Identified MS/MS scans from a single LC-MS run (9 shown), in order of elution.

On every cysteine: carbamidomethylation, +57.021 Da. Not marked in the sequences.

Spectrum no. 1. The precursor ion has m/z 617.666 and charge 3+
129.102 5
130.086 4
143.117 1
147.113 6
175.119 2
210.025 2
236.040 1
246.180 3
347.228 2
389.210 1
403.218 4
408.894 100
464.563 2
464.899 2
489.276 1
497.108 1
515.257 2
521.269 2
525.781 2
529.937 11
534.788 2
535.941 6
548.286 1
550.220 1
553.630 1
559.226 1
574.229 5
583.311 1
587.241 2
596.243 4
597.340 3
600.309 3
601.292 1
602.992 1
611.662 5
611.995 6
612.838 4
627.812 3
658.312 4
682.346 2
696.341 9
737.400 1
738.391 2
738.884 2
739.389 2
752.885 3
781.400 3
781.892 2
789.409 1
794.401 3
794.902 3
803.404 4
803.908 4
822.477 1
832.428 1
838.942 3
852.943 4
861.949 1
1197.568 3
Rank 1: AVSREDSQRPGAHLTVK, 90%
PTMs: none | Molecular formula: C77H131N27O26 | Calculated monoisotopic mass: 1849.9759 Da | Cleavages seen: 7 of 16 | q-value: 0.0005 | Observed mass: 1849.976 Da | Order taken from the database: A1-D6, S7-R9, P10-A12
Fragment annotation:
129.102 5 y1-18
130.086 4 y1-17
143.117 1 a2
147.113 6 y1
175.119 2 ?
210.025 2 ?
236.040 1 ?
246.180 3 y2
347.228 2 y3
389.210 1 ?
403.218 4 ?
408.894 100 ?
464.563 2 ?
464.899 2 ?
489.276 1 ?
497.108 1 ?
515.257 2 b9^2
521.269 2 ?
525.781 2 ?
529.937 11 ?
534.788 2 ?
535.941 6 ?
548.286 1 ?
550.220 1 ?
553.630 1 ?
559.226 1 ?
574.229 5 ?
583.311 1 ?
587.241 2 ?
596.243 4 ?
597.340 3 y11^2
600.309 3 ?
601.292 1 ?
602.992 1 ?
611.662 5 p-18^3
611.995 6 p-17^3
612.838 4 ?
627.812 3 b12^2
658.312 4 b6
682.346 2 ?
696.341 9 b13^2
737.400 1 ?
738.391 2 ?
738.884 2 ?
739.389 2 ?
752.885 3 b14^2
781.400 3 ?
781.892 2 ?
789.409 1 ?
794.401 3 b15-18^2
794.902 3 b15-17^2
803.404 4 b15^2
803.908 4 b15^2 isotope
822.477 1 y8
832.428 1 y15-17^2
838.942 3 ?
852.943 4 b16^2
861.949 1 ?
1197.568 3 ?

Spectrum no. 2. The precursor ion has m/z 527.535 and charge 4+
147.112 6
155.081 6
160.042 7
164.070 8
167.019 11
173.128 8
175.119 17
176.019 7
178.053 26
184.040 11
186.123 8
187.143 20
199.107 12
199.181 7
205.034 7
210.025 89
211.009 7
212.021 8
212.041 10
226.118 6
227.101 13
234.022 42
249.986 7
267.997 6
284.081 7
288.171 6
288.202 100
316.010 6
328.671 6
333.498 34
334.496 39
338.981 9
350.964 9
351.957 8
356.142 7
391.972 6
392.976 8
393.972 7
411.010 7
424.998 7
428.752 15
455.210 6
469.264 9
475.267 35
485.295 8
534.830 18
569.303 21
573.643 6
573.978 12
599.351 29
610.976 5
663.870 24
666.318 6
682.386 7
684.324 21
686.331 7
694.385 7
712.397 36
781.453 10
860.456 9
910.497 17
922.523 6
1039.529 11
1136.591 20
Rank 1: GPAKNSEPEEVIPSRLDIR, 99%
PTMs: none | Molecular formula: C90H151N27O31 | Calculated monoisotopic mass: 2106.1069 Da | Cleavages seen: 10 of 18 | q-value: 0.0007 | Observed mass: 2106.111 Da | Order taken from the database: G1-P2, K4-E7, P13-D17
Fragment annotation:
147.112 6 ?
155.081 6 b2
160.042 7 ?
164.070 8 ?
167.019 11 ?
173.128 8 ?
175.119 17 y1
176.019 7 ?
178.053 26 ?
184.040 11 ?
186.123 8 ?
187.143 20 ?
199.107 12 ?
199.181 7 ?
205.034 7 ?
210.025 89 ?
211.009 7 ?
212.021 8 ?
212.041 10 ?
226.118 6 b3
227.101 13 ?
234.022 42 ?
249.986 7 ?
267.997 6 ?
284.081 7 ?
288.171 6 ?
288.202 100 y2
316.010 6 ?
328.671 6 ?
333.498 34 ?
334.496 39 ?
338.981 9 ?
350.964 9 ?
351.957 8 ?
356.142 7 internal EPE
391.972 6 ?
392.976 8 ?
393.972 7 ?
411.010 7 ?
424.998 7 ?
428.752 15 y7^2
455.210 6 internal PEEV
469.264 9 ?
475.267 35 y12^3
485.295 8 y8^2
534.830 18 y9^2
569.303 21 internal PSRLD
573.643 6 ?
573.978 12 ?
599.351 29 y10^2
610.976 5 ?
663.870 24 y11^2
666.318 6 b7-18
682.386 7 internal PSRLDI
684.324 21 b7
686.331 7 ?
694.385 7 ?
712.397 36 y12^2
781.453 10 ?
860.456 9 ?
910.497 17 ?
922.523 6 ?
1039.529 11 ?
1136.591 20 ?

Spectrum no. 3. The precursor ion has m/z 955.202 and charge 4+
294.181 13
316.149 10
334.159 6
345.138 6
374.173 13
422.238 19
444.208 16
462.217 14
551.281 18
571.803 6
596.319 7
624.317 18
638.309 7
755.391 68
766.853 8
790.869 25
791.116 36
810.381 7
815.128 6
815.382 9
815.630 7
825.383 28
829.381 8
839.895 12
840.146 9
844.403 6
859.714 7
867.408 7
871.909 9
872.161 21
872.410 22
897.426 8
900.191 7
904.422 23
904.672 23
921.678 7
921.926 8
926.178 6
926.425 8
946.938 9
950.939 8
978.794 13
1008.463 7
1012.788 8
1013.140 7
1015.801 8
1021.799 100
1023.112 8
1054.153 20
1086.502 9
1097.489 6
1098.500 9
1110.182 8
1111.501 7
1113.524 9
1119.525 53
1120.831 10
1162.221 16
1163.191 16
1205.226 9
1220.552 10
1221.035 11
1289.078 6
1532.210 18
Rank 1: LMELHGEGSSSGKATGDETGAKVERADGYEPPVQESV, 90%
PTMs: none | Molecular formula: C159H253N45O62S | Calculated monoisotopic mass: 3816.7748 Da | Cleavages seen: 14 of 36 | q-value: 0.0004 | Observed mass: 3816.779 Da | Order taken from the database: L1-E3, L4-H5, G6-E7, G12-D17, E18-A21, K22-Y29, S36-V37
Fragment annotation:
294.181 13 internal PPV
316.149 10 y3-18
334.159 6 y3
345.138 6 internal QES
374.173 13 b3
422.238 19 internal PPVQ
444.208 16 y4-18
462.217 14 y4
551.281 18 internal PPVQE
571.803 6 ?
596.319 7 a5
624.317 18 b5
638.309 7 internal PPVQES
755.391 68 y7
766.853 8 ?
790.869 25 ?
791.116 36 ?
810.381 7 b7
815.128 6 ?
815.382 9 ?
815.630 7 ?
825.383 28 ?
829.381 8 b17^2
839.895 12 ?
840.146 9 ?
844.403 6 ?
859.714 7 ?
867.408 7 b8
871.909 9 ?
872.161 21 ?
872.410 22 ?
897.426 8 y26^3
900.191 7 ?
904.422 23 ?
904.672 23 ?
921.678 7 ?
921.926 8 ?
926.178 6 ?
926.425 8 ?
946.938 9 ?
950.939 8 p-17^4
978.794 13 b29^3
1008.463 7 b21^2
1012.788 8 ?
1013.140 7 ?
1015.801 8 ?
1021.799 100 b30^3
1023.112 8 ?
1054.153 20 b31^3
1086.502 9 b32^3
1097.489 6 ?
1098.500 9 ?
1110.182 8 ?
1111.501 7 ?
1113.524 9 b23-17^2
1119.525 53 b33^3
1120.831 10 ?
1162.221 16 b34^3
1163.191 16 ?
1205.226 9 b35^3
1220.552 10 ?
1221.035 11 ?
1289.078 6 ?
1532.210 18 b30^2

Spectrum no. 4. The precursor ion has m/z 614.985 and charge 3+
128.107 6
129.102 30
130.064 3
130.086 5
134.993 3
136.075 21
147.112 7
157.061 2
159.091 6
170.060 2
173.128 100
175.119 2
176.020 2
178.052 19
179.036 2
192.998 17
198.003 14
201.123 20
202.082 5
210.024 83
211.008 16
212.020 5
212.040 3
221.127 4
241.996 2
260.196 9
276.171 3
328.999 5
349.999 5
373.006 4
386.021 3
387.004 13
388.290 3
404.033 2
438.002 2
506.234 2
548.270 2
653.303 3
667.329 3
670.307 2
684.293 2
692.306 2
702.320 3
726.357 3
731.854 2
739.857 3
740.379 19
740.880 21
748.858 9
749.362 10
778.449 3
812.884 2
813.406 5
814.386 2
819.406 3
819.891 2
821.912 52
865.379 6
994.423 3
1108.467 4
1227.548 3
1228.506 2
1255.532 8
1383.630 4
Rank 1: SIYGERFPDENFKLK, 90%
PTMs: none | Molecular formula: C85H127N21O25 | Calculated monoisotopic mass: 1841.9312 Da | Cleavages seen: 6 of 14 | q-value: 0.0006 | Observed mass: 1841.933 Da | Order taken from the database: S1-I2, G4-D9, E10-F12
Fragment annotation:
128.107 6 ?
129.102 30 y1-18
130.064 3 ?
130.086 5 y1-17
134.993 3 ?
136.075 21 Y immonium
147.112 7 y1
157.061 2 ?
159.091 6 ?
170.060 2 ?
173.128 100 a2
175.119 2 ?
176.020 2 ?
178.052 19 ?
179.036 2 ?
192.998 17 ?
198.003 14 ?
201.123 20 b2
202.082 5 ?
210.024 83 ?
211.008 16 ?
212.020 5 ?
212.040 3 ?
221.127 4 ?
241.996 2 ?
260.196 9 y2
276.171 3 ?
328.999 5 ?
349.999 5 ?
373.006 4 ?
386.021 3 ?
387.004 13 ?
388.290 3 y3
404.033 2 ?
438.002 2 ?
506.234 2 internal YGER
548.270 2 ?
653.303 3 ?
667.329 3 ?
670.307 2 ?
684.293 2 ?
692.306 2 ?
702.320 3 ?
726.357 3 ?
731.854 2 ?
739.857 3 ?
740.379 19 y12^2
740.880 21 y12^2 isotope
748.858 9 ?
749.362 10 ?
778.449 3 y6
812.884 2 ?
813.406 5 y13-17^2
814.386 2 ?
819.406 3 ?
819.891 2 ?
821.912 52 y13^2
865.379 6 ?
994.423 3 ?
1108.467 4 ?
1227.548 3 ?
1228.506 2 ?
1255.532 8 ?
1383.630 4 ?

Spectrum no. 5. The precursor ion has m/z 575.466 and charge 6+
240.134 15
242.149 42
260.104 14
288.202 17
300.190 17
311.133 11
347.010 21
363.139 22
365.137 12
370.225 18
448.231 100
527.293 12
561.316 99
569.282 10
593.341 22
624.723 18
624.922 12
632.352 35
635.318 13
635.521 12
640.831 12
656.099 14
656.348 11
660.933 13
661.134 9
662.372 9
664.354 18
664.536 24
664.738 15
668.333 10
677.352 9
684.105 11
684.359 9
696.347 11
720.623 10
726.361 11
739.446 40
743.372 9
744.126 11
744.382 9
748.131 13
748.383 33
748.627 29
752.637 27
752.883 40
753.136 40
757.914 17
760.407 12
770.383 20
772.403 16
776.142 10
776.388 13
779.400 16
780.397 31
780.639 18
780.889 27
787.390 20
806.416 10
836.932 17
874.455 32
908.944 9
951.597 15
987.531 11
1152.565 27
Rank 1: LQAQEEQHQEVQKAKEADIEKLNQALCLR, 90%
PTMs: only the fixed ones | Molecular formula: C145H243N45O50S | Calculated monoisotopic mass: 3446.7576 Da | Cleavages seen: 10 of 28 | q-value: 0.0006 | Observed mass: 3446.752 Da | Order taken from the database: L1-Q2, A3-K15, A17-K21, L28-R29
Fragment annotation:
240.134 15 ?
242.149 42 b2
260.104 14 ?
288.202 17 y2
300.190 17 ?
311.133 11 ?
347.010 21 ?
363.139 22 ?
365.137 12 ?
370.225 18 ?
448.231 100 y3
527.293 12 ?
561.316 99 y4
569.282 10 ?
593.341 22 ?
624.723 18 ?
624.922 12 ?
632.352 35 y5
635.318 13 ?
635.521 12 ?
640.831 12 ?
656.099 14 ?
656.348 11 ?
660.933 13 ?
661.134 9 ?
662.372 9 ?
664.354 18 ?
664.536 24 ?
664.738 15 ?
668.333 10 ?
677.352 9 ?
684.105 11 ?
684.359 9 ?
696.347 11 ?
720.623 10 ?
726.361 11 ?
739.446 40 ?
743.372 9 y6-17
744.126 11 ?
744.382 9 ?
748.131 13 ?
748.383 33 ?
748.627 29 ?
752.637 27 ?
752.883 40 ?
753.136 40 ?
757.914 17 ?
760.407 12 y6
770.383 20 ?
772.403 16 y13^2
776.142 10 ?
776.388 13 ?
779.400 16 ?
780.397 31 ?
780.639 18 ?
780.889 27 ?
787.390 20 ?
806.416 10 ?
836.932 17 y14^2
874.455 32 y7
908.944 9 ?
951.597 15 ?
987.531 11 y8
1152.565 27 ?

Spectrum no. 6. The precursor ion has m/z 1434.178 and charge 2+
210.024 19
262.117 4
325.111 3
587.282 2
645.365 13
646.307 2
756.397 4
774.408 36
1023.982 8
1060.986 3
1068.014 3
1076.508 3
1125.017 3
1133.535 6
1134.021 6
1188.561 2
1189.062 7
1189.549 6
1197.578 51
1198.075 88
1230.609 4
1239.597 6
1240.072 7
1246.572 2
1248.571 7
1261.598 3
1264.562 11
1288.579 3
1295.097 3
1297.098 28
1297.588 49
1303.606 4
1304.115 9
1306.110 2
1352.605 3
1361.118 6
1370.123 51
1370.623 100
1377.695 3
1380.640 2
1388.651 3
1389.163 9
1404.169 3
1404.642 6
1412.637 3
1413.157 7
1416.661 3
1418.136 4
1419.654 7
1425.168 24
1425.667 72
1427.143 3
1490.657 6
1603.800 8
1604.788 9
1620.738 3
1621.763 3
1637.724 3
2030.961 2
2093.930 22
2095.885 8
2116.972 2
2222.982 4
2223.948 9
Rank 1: FNPDIFSPGVRFPESCQDEVRDQK, 99%
PTMs: only the fixed ones | Molecular formula: C125H187N35O41S | Calculated monoisotopic mass: 2866.3344 Da | Cleavages seen: 12 of 23 | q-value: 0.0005 | Observed mass: 2866.341 Da | Order taken from the database: F1-N2, P3-D4, F6-S7, P8-R11, P13-E14, S15-D18, V20-R21
Fragment annotation:
210.024 19 ?
262.117 4 b2
325.111 3 ?
587.282 2 b5
645.365 13 y5
646.307 2 ?
756.397 4 y6-18
774.408 36 y6
1023.982 8 y17^2
1060.986 3 ?
1068.014 3 ?
1076.508 3 ?
1125.017 3 ?
1133.535 6 ?
1134.021 6 ?
1188.561 2 y20-18^2
1189.062 7 y20-17^2
1189.549 6 ?
1197.578 51 y20^2
1198.075 88 y20^2 isotope
1230.609 4 b11
1239.597 6 b21^2
1240.072 7 ?
1246.572 2 ?
1248.571 7 ?
1261.598 3 ?
1264.562 11 y10
1288.579 3 b22-17^2
1295.097 3 y22-17^2
1297.098 28 b22^2
1297.588 49 ?
1303.606 4 y22^2
1304.115 9 y22^2 isotope
1306.110 2 ?
1352.605 3 b23-17^2
1361.118 6 b23^2
1370.123 51 ?
1370.623 100 ?
1377.695 3 b12
1380.640 2 ?
1388.651 3 ?
1389.163 9 ?
1404.169 3 ?
1404.642 6 ?
1412.637 3 ?
1413.157 7 ?
1416.661 3 ?
1418.136 4 ?
1419.654 7 ?
1425.168 24 p-18^2
1425.667 72 p-17^2
1427.143 3 ?
1490.657 6 y12
1603.800 8 b14
1604.788 9 ?
1620.738 3 ?
1621.763 3 ?
1637.724 3 y13
2030.961 2 ?
2093.930 22 b18
2095.885 8 ?
2116.972 2 y18-17
2222.982 4 b19
2223.948 9 ?

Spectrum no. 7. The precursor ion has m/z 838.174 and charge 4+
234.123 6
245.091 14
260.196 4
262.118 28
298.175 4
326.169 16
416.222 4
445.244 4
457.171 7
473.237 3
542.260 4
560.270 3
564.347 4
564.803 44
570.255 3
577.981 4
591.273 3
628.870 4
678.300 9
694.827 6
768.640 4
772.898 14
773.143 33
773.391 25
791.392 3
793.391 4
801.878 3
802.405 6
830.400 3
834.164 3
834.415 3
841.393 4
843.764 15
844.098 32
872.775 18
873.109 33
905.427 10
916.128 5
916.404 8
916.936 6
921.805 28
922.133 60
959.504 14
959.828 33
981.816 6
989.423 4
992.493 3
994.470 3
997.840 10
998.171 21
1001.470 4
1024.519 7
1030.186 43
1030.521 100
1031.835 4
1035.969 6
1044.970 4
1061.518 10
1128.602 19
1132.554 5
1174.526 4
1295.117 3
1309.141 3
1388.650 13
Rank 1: FNPDIFSPGVRFPESCQDEVRDQKQLLK, 90%
PTMs: only the fixed ones | Molecular formula: C148H229N41O46S | Calculated monoisotopic mass: 3348.6561 Da | Cleavages seen: 9 of 27 | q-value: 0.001 | Observed mass: 3348.667 Da | Order taken from the database: F1-N2, D4-I5, P8-E14, S15-D18, V20-L26, L27-K28
Fragment annotation:
234.123 6 a2
245.091 14 b2-17
260.196 4 y2
262.118 28 b2
298.175 4 ?
326.169 16 internal PDI
416.222 4 ?
445.244 4 internal IFSP
457.171 7 b4-17
473.237 3 internal PDIF
542.260 4 ?
560.270 3 internal PDIFS
564.347 4 y9^2
564.803 44 ?
570.255 3 b5-17
577.981 4 ?
591.273 3 ?
628.870 4 y10^2
678.300 9 ?
694.827 6 ?
768.640 4 ?
772.898 14 ?
773.143 33 ?
773.391 25 ?
791.392 3 ?
793.391 4 b14-18^2
801.878 3 ?
802.405 6 b14^2
830.400 3 ?
834.164 3 ?
834.415 3 ?
841.393 4 ?
843.764 15 y21^3
844.098 32 y21^3 isotope
872.775 18 y22^3
873.109 33 y22^3 isotope
905.427 10 ?
916.128 5 ?
916.404 8 ?
916.936 6 ?
921.805 28 y23^3
922.133 60 y23^3 isotope
959.504 14 ?
959.828 33 ?
981.816 6 ?
989.423 4 ?
992.493 3 ?
994.470 3 ?
997.840 10 y25^3
998.171 21 y25^3 isotope
1001.470 4 ?
1024.519 7 ?
1030.186 43 y26^3
1030.521 100 y26^3 isotope
1031.835 4 ?
1035.969 6 ?
1044.970 4 ?
1061.518 10 ?
1128.602 19 ?
1132.554 5 ?
1174.526 4 ?
1295.117 3 ?
1309.141 3 ?
1388.650 13 ?

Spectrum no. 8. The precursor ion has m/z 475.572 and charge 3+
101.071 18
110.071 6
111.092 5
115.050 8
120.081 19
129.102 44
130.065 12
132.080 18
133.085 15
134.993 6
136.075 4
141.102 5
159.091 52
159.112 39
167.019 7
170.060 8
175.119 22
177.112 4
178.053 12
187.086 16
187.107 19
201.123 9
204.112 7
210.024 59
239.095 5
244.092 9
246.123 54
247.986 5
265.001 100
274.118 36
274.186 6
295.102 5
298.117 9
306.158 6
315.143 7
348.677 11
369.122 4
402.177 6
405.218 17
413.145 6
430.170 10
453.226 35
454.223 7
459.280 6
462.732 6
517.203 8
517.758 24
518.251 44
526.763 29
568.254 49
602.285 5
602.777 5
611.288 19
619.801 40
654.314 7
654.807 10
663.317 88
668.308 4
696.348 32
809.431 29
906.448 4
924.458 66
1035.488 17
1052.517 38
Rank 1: VSWQDLKDFMR, 99%
PTMs: none | Molecular formula: C64H97N17O18S | Calculated monoisotopic mass: 1423.6918 Da | Cleavages seen: 10 of 10 | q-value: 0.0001 | Observed mass: 1423.694 Da | Order taken from the database: none
Fragment annotation:
101.071 18 Q immonium
110.071 6 ?
111.092 5 ?
115.050 8 ?
120.081 19 F immonium
129.102 44 ?
130.065 12 ?
132.080 18 ?
133.085 15 ?
134.993 6 ?
136.075 4 ?
141.102 5 ?
159.091 52 W immonium
159.112 39 a2
167.019 7 ?
170.060 8 ?
175.119 22 y1
177.112 4 ?
178.053 12 ?
187.086 16 ?
187.107 19 b2
201.123 9 ?
204.112 7 ?
210.024 59 ?
239.095 5 ?
244.092 9 internal QD
246.123 54 internal SW-28
247.986 5 ?
265.001 100 ?
274.118 36 internal SW
274.186 6 ?
295.102 5 ?
298.117 9 ?
306.158 6 y2
315.143 7 internal WQ
348.677 11 y5^2
369.122 4 ?
402.177 6 internal SWQ
405.218 17 y6^2
413.145 6 ?
430.170 10 internal WQD
453.226 35 y3
454.223 7 y7-17^2
459.280 6 ?
462.732 6 y7^2
517.203 8 internal SWQD
517.758 24 y8-18^2
518.251 44 y8-17^2
526.763 29 y8^2
568.254 49 y4
602.285 5 ?
602.777 5 ?
611.288 19 y9-17^2
619.801 40 y9^2
654.314 7 y10-18^2
654.807 10 y10-17^2
663.317 88 y10^2
668.308 4 ?
696.348 32 y5
809.431 29 y6
906.448 4 y7-18
924.458 66 y7
1035.488 17 y8-17
1052.517 38 y8

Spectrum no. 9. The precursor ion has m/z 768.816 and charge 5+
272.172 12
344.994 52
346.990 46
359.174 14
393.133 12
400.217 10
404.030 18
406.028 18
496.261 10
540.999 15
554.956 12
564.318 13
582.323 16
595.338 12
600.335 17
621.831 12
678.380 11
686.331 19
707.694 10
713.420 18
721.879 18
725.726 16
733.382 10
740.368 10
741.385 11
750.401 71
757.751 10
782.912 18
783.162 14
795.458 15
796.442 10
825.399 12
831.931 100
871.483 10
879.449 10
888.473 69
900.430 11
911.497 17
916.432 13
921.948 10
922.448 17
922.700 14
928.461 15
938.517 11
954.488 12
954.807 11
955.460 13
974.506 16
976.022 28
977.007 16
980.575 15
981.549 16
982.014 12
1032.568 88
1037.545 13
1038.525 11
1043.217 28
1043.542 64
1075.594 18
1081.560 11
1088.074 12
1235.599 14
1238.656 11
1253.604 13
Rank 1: VTAQSIIPGILERDQEQSVIYGSIDFGKTVVSHPR, 90%
PTMs: none | Molecular formula: C170H275N47O54 | Calculated monoisotopic mass: 3839.0218 Da | Cleavages seen: 13 of 34 | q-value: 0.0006 | Observed mass: 3839.044 Da | Order taken from the database: V1-Q4, S5-I6, P8-I10, L11-V19, G22-S23, F26-V30, S32-H33, P34-R35
Fragment annotation:
272.172 12 y2
344.994 52 ?
346.990 46 ?
359.174 14 ?
393.133 12 ?
400.217 10 b4
404.030 18 ?
406.028 18 ?
496.261 10 y4
540.999 15 ?
554.956 12 y15^3
564.318 13 y10^2
582.323 16 b6-18
595.338 12 y5
600.335 17 b6
621.831 12 y11^2
678.380 11 y12^2
686.331 19 ?
707.694 10 ?
713.420 18 b7
721.879 18 ?
725.726 16 ?
733.382 10 ?
740.368 10 ?
741.385 11 ?
750.401 71 y14^2
757.751 10 ?
782.912 18 ?
783.162 14 ?
795.458 15 ?
796.442 10 ?
825.399 12 ?
831.931 100 y15^2
871.483 10 ?
879.449 10 ?
888.473 69 y16^2
900.430 11 ?
911.497 17 ?
916.432 13 ?
921.948 10 ?
922.448 17 ?
922.700 14 ?
928.461 15 ?
938.517 11 ?
954.488 12 ?
954.807 11 ?
955.460 13 ?
974.506 16 b18-18^2
976.022 28 ?
977.007 16 ?
980.575 15 b10
981.549 16 ?
982.014 12 ?
1032.568 88 ?
1037.545 13 ?
1038.525 11 ?
1043.217 28 y28^3
1043.542 64 y28^3 isotope
1075.594 18 ?
1081.560 11 ?
1088.074 12 ?
1235.599 14 ?
1238.656 11 ?
1253.604 13 ?

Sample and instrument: Species in the dataset: Homo sapiens and Mus musculus. The peptides result from digestion with trypsin. MS instrument: Q Exactive.